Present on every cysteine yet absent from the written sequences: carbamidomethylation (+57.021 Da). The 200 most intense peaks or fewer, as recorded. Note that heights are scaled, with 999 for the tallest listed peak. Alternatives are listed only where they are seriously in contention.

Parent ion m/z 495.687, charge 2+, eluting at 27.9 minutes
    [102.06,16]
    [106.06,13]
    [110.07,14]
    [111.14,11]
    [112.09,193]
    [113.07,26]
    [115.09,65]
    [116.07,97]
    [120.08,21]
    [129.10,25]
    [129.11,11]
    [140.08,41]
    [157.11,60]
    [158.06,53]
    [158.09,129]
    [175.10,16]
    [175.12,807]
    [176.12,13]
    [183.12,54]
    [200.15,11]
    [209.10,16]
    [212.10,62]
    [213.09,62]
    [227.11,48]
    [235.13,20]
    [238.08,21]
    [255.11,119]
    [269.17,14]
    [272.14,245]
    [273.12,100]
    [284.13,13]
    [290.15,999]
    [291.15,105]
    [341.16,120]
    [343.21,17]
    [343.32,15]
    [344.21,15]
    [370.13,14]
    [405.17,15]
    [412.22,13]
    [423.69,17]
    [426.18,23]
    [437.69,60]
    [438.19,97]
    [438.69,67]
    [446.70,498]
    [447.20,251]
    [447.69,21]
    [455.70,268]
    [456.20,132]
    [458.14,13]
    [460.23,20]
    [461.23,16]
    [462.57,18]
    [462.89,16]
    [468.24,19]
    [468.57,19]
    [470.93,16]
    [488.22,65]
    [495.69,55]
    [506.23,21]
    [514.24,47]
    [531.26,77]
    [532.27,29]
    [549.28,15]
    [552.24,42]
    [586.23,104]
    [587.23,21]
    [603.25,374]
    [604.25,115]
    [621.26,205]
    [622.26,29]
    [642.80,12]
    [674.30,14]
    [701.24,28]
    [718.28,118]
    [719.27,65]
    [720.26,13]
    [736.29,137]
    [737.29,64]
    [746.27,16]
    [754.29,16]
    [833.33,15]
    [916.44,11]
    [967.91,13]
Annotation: 112.09 (immonium R-17) | 120.08 (immonium F) | 129.11 (a1) | 157.11 (y1-18) | 158.09 (y1-17) | 175.12 (y1) | 176.12 (y1 iso1) | 255.11 (b2-17) | 272.14 (b2) | 273.12 (y2-17) | 290.15 (y2) | 291.15 (y2 iso1) | 341.16 (b3-98) | 405.17 (y3) | 446.70 (parent-98(2+)) | 447.20 (parent-98(2+) iso1) | 488.22 (b4-98) | 495.69 (parent(2+)) | 552.24 (y4) | 603.25 (b5-98) | 604.25 (b5-98 iso1) | 621.26 (y5-98) | 622.26 (y5-98 iso1) | 718.28 (b6-98) | 736.29 (y6-98) | 737.29 (y6-98 iso1)
Best match: RDS[Phospho]FDDR
Posterior probability: 99%
Backbone bonds with an ion: 5 of 6
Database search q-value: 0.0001
Source protein: Matrin-3 (MATR3, P43243)
Residues: 186-192
Organism: Homo sapiens
Precursor neutral mass: 989.359 Da
Residues the ladder does not order: R1-D2

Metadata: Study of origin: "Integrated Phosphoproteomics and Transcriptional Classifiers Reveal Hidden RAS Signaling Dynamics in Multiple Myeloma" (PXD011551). The material is from Homo sapiens. The sample: health: multiple myeloma; strain: AMO-1; extract: phosphopeptide enrichment (Fe3+-IMAC). Proteins were digested with trypsin. The mass spectrometer used was Q Exactive Plus, with HCD as the fragmentation method.